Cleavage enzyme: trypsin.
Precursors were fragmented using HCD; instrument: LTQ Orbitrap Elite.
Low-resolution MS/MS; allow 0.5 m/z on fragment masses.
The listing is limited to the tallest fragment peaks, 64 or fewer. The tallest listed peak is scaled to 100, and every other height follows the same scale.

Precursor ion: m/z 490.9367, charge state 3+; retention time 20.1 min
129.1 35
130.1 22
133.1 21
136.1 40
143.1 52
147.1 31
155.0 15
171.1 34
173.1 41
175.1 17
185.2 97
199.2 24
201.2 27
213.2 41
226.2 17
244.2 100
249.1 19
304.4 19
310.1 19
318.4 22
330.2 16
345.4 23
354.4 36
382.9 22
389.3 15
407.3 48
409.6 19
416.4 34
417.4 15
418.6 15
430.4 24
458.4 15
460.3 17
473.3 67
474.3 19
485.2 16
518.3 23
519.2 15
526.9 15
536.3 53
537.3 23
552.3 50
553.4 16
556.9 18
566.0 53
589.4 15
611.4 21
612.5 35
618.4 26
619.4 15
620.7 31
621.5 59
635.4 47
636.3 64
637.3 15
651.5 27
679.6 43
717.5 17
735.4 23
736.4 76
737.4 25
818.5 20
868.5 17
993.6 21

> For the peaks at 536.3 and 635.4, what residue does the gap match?
Spacing 99.1 -> valine (V), residue mass 99.1.

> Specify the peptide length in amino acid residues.
Number of residues: 13.

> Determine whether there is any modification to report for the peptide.
No modification to report.

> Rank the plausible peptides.
LVQHGTVTVEYPK 99%

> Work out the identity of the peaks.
{"147.1": "y1", "244.2": "y2", "407.3": "y3", "536.3": "y4", "635.4": "y5", "318.4": "y5^2", "736.4": "y6", "993.6": "y9", "566.0": "y10^2", "679.6": "y12^2", "213.2": "b2", "636.3": "b6", "735.4": "b7", "129.1": "y1-H2O", "226.2": "y2-H2O", "389.3": "y3-H2O", "717.5": "b7-H2O", "185.2": "a2", "418.6": "y7^2 or b8^2", "518.3": "y4-H2O or b5-NH3", "618.4": "y5-NH3 or b6-H2O", "818.5": "b8-H2O or y7-NH3", "485.2": "prec-H2O^3", "136.1": "immonium Y", "537.3": "y4 M+1", "637.3": "b6 M+1", "737.4": "y6 M+1"}

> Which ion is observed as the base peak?
mz=244.2; ion=y2; description=the last 2 residues (PK), charge 1+

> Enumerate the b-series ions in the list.
b2, b6 and b7.

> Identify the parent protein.
NADH ubiquinone oxidoreductase 20 kDa subunit (Ccel_1686, B8I2P4, Ruminiclostridium cellulolyticum), residues 8 to 20.